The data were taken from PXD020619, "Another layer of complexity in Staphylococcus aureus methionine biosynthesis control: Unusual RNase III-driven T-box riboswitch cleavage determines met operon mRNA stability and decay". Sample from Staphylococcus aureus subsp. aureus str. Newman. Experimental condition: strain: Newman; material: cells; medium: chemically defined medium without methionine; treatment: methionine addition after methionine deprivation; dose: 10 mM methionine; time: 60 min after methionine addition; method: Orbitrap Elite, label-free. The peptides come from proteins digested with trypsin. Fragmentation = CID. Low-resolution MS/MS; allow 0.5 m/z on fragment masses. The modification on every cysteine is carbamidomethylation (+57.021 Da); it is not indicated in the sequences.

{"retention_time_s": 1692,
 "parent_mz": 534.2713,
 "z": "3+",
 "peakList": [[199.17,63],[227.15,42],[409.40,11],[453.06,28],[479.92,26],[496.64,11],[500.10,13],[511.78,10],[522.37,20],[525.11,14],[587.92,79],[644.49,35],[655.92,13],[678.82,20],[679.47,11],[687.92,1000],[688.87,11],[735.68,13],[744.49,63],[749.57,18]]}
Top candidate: IISISETPNHNTM(+15.99)K (very weak, 35%) or none of these (moderate, 65%)
Measured neutral mass: 1599.792 Da
Ion assignments: 199.17 a2, 227.15 b2, 479.92 y8(2+), 587.92 y10(2+), 644.49 y11(2+), 678.82 y12-H2O(2+), 687.92 y12(2+)